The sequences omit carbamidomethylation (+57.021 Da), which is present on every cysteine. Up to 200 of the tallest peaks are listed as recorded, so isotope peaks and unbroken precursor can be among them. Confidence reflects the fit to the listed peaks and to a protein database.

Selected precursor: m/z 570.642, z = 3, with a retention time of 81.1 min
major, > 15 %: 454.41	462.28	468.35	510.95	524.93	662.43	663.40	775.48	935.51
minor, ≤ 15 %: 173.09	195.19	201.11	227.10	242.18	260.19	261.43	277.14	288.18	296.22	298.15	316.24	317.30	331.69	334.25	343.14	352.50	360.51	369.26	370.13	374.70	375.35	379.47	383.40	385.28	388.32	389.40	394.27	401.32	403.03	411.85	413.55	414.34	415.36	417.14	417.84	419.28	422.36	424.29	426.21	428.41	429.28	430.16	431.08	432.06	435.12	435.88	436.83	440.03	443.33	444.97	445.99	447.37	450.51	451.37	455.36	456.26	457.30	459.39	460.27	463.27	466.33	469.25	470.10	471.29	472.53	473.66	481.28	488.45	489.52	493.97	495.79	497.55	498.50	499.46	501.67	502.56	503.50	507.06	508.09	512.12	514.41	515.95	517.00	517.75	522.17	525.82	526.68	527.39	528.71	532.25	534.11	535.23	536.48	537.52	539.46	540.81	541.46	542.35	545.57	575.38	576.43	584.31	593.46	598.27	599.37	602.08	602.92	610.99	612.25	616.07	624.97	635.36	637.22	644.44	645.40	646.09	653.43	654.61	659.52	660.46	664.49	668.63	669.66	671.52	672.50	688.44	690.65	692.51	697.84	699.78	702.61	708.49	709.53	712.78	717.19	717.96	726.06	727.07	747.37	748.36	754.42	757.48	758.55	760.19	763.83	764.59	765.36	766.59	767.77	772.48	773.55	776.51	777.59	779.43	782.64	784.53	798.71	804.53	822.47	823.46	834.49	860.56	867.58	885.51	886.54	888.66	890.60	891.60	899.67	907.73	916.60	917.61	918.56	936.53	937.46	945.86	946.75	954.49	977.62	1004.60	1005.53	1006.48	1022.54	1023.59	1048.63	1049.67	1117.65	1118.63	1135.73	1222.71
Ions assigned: 260.19 -> y2 | 375.35 -> y3 | 462.28 -> y4 | 575.38 -> y5 | 662.43 -> y6 | 331.69 -> y6²⁺ | 775.48 -> y7 | 388.32 -> y7²⁺ | 444.97 -> y8²⁺ | 822.47 -> b7 | 935.51 -> b8 | 468.35 -> b8²⁺ | 1048.63 -> b9 | 524.93 -> b9²⁺ | 624.97 -> b11²⁺ | 668.63 -> b12²⁺ | 726.06 -> b13²⁺ | 644.44 -> y6-H2O | 459.39 -> b8-H2O²⁺ | 515.95 -> b9-H2O²⁺ | 1117.65 -> b10-H2O | 659.52 -> b12-H2O²⁺ | 463.27 -> y4 isotope | 576.43 -> y5 isotope | 645.40 -> y6-H2O isotope | 663.40 -> y6 isotope | 776.51 -> y7 isotope | 823.46 -> b7 isotope | 936.53 -> b8 isotope | 1049.67 -> b9 isotope | 1118.63 -> b10-H2O isotope
Proposed peptides:
1. YLHSTYGLISLSDIK - 99%
Mods: none; Molecular formula: C79H124N18O24; Theoretical neutral mass: 1708.9036 Da; Matched intensity: 66%; Bonds covered: 7 of 14; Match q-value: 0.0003; Source protein: Endo-1,4-beta-glucanase (celM, Q601F0); Taxon: Mesomycoplasma hyopneumoniae; Neutral mass: 1708.904 Da

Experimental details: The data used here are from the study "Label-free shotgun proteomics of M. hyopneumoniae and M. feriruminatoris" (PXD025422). Species listed for the study: Mesomycoplasma hyopneumoniae 232 and Mycoplasma feriruminatoris. Proteins were digested with trypsin. Instrument and fragmentation method: LTQ Orbitrap Velos, CID. Fragment m/z values are accurate only to about 0.5.